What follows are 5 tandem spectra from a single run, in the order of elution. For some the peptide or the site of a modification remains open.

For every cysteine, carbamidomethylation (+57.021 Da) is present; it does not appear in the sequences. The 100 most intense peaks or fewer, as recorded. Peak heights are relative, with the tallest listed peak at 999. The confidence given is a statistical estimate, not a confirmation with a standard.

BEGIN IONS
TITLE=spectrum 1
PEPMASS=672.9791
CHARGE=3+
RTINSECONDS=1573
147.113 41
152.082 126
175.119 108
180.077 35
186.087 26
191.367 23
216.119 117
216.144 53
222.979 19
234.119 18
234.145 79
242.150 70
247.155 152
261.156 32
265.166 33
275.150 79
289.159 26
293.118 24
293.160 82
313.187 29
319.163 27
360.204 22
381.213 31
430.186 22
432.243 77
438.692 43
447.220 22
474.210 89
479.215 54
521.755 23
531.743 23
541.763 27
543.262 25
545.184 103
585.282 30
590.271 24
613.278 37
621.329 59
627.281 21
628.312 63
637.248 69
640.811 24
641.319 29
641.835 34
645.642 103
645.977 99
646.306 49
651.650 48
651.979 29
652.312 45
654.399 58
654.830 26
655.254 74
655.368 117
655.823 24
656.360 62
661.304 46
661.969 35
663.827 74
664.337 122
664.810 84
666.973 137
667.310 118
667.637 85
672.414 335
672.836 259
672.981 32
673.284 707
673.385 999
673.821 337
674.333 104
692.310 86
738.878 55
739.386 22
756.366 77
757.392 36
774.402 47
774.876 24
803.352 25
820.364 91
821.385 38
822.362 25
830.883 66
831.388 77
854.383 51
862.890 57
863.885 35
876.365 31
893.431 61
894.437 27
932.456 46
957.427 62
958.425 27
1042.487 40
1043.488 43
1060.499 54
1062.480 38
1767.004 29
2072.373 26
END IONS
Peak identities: y1 = 175.119 | y2 = 289.159 | y3 = 360.204 | y6 = 692.310 | y7 = 820.364 | y8 = 957.427 | y8 2+ = 479.215 | y11 2+ = 628.312 | y15 2+ = 862.890 | b1 = 180.077 | b2 = 293.160 | b7 = 876.365 | b7 2+ = 438.692 | b8 2+ = 474.210 | b9 = 1060.499 | y7-NH3 = 803.352 | y8-CH4SO = 893.431 | y8-CH4SO 2+ = 447.220 | y15-CH4SO 2+ = 830.883 | y15-NH3 2+ = 854.383 | b2-H2O = 275.150 | b5-H2O = 613.278 | b7-NH3 2+ = 430.186 | b9-H2O = 1042.487 | b9-NH3 = 1043.488 | b9-H2O 2+ = 521.755 | b10-H2O 2+ = 590.271 | a1 = 152.082 | a2 = 265.166 | precursor-H2O 3+ = 666.973 | precursor 3+ = 672.981 | precursor-H2O 3+ 13C = 667.310 | y15-CH4SO 2+ 13C = 831.388 | y8-CH4SO 13C = 894.437 | y8 13C = 958.425
Best hit: (ac)-HLNSHMNALHQGM(ox)QANR (85%)
Molecular formula: C81H129N31O26S2; Share of listed intensity explained: 26%; Measured neutral mass: 2015.915 Da; Residues the ladder does not order: N3-M6, G12-Q14

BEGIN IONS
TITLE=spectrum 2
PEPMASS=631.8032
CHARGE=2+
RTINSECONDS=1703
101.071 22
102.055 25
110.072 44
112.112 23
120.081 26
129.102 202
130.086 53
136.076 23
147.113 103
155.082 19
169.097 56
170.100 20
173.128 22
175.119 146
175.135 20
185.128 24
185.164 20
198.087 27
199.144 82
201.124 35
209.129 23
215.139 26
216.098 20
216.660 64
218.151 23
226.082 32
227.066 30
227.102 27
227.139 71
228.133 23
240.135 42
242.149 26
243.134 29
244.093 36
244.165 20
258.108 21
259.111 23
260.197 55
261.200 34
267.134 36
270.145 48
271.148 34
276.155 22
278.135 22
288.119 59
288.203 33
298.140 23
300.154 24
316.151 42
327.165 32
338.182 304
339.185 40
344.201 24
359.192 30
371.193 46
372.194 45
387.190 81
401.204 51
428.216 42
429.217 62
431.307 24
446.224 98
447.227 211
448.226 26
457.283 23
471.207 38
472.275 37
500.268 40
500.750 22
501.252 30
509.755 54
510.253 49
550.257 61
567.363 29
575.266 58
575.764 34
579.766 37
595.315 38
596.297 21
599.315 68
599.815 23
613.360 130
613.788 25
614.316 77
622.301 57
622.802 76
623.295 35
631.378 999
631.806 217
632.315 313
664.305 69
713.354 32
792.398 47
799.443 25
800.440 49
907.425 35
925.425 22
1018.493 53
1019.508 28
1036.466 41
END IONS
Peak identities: y1 = 175.119 | y2 = 338.182 | y4 = 550.257 | y5 = 664.305 | y6 = 792.398 | y7 = 907.425 | y8 = 1036.466 | b2 = 227.139 | b4 = 471.207 | b5 2+ = 300.154 | b6 = 713.354 | b8 = 925.425 | b2-H2O = 209.129 | a1 = 112.112 | a2 = 199.144 | precursor-H2O 2+ = 622.802 | precursor-NH3 2+ = 623.295 | precursor 2+ = 631.806 | immonium E = 102.055 | immonium Y = 136.076 | y2 13C = 339.185
Best hit: (+26)-ISEDKNPDYR (65%)
Measured neutral mass: 1261.592 Da

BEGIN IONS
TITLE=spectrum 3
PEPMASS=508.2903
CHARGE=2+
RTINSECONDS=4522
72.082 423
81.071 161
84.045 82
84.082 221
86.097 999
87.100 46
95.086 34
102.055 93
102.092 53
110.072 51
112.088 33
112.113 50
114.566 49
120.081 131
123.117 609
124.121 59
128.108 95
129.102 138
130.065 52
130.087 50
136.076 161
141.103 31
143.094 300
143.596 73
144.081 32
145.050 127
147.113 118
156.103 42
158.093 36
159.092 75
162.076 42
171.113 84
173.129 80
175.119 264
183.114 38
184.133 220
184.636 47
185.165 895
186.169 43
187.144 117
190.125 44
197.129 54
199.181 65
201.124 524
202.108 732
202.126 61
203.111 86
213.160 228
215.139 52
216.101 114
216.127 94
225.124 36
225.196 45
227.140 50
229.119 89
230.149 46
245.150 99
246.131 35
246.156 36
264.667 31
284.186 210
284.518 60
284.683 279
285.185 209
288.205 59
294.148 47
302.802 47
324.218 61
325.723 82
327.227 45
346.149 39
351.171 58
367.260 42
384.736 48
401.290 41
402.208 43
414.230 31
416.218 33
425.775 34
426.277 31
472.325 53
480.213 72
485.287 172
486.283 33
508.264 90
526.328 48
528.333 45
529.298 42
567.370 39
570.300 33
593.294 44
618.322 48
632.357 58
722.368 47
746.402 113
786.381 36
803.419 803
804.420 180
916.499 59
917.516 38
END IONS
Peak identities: y1 = 175.119 | y2 = 288.205 | y3 = 401.290 | y4 = 472.325 | y5 = 632.357 | y7 = 746.402 | y8 = 803.419 | y8 2+ = 402.208 | y9 = 916.499 | b2 = 213.160 | y1-NH3 = 158.093 | y8-NH3 = 786.381 | a2 = 185.165 | immonium V = 72.082 | immonium L/I = 86.097 | immonium R-NH3 = 112.088 | immonium L/I 13C = 87.100 | a2 13C = 186.169 | y8 13C = 804.420
Best hit: VLGGGCALLR (99%)
Molecular formula: C43H78N14O12S; Share of listed intensity explained: 36%; Measured neutral mass: 1014.566 Da; Specificity: one end was not made by the enzyme; Residues the ladder does not order: none

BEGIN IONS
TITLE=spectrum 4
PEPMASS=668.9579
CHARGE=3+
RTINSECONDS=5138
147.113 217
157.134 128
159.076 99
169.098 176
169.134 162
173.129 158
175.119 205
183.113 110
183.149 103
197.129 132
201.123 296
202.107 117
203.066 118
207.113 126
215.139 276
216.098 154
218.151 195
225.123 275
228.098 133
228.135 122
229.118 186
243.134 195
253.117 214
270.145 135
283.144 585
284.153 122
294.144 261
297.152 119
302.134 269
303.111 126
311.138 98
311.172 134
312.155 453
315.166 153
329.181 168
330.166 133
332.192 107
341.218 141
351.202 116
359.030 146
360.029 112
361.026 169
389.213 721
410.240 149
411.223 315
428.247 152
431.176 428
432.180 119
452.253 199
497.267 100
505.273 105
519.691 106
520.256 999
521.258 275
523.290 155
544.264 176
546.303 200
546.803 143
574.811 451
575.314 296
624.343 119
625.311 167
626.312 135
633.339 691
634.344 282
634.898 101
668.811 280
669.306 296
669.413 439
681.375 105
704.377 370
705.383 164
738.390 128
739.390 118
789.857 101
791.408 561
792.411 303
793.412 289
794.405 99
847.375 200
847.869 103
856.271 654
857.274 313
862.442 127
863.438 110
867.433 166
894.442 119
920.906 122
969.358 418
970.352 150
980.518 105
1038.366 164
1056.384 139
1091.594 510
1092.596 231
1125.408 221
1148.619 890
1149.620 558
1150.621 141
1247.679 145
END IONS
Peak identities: y1 = 147.113 | y2 = 218.151 | y3 = 332.192 | y4 = 389.213 | y5 = 520.256 | y6 = 633.339 | y7 = 704.377 | y8 = 791.408 | y9 = 862.442 | b2 = 311.138 | b7 = 856.271 | b8 = 969.358 | b9 = 1056.384 | y2-NH3 = 201.123 | y3-NH3 = 315.166 | b9-H2O = 1038.366 | b10-H2O = 1125.408 | a2 = 283.144 | internal MGN = 303.111 | y5 13C = 521.258 | y6 13C = 634.344 | y7 13C = 705.383 | y8 13C = 792.411 | y8 13C2 = 793.412 | b7 13C = 857.274 | y9 13C = 863.438
Best hit: YFDSFGDLSSASAIMGNAK with an aluminium ion in place of three protons (+23.958 Da) (unlocalised) (90%)
Measured neutral mass: 2003.852 Da

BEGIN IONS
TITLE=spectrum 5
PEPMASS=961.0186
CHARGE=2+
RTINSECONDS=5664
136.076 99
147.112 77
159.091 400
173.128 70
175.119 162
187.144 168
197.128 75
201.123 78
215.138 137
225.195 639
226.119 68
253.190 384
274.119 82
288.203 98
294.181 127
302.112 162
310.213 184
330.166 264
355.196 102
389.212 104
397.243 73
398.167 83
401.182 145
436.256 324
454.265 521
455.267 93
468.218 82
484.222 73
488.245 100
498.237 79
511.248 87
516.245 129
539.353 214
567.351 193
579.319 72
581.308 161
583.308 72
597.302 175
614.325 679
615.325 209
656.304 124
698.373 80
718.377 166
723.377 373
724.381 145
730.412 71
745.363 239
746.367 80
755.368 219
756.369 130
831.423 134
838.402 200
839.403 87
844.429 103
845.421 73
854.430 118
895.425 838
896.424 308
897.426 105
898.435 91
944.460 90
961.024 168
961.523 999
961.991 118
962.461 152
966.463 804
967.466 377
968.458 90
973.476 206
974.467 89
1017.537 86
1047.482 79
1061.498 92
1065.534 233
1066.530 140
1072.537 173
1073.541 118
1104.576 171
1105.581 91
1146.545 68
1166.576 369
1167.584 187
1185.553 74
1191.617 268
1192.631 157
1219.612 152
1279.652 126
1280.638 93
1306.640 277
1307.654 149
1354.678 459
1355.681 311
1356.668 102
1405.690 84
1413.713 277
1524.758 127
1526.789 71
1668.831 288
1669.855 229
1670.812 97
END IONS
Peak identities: y1 = 147.112 | y2 = 294.181 | y5 = 581.308 | y6 = 718.377 | y10 = 1104.576 | y11 = 1191.617 | y12 = 1354.678 | y16 = 1668.831 | b2 = 253.190 | b3 = 310.213 | b4 = 397.243 | b5 = 454.265 | b6 = 567.351 | b7 = 730.412 | b5-H2O = 436.256 | a2 = 225.195 | a6 = 539.353 | immonium Y = 136.076 | b5 13C = 455.267 | y10 13C = 1105.581 | y12 13C = 1355.681
Best hit: (+26)-ILGSGIYSSSVLHGMVFK (90%)
Share of listed intensity explained: 26%; Measured neutral mass: 1920.023 Da; Residues the ladder does not order: I1-L2, S9-L12, G14-V16

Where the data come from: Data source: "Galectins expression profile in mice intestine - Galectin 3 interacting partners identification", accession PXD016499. The sample was prepared from Mus musculus. Recorded for this sample: strain: C57BL/6; material: jejunum enterocytes. The proteins were cleaved with trypsin. The fragmentation method was HCD.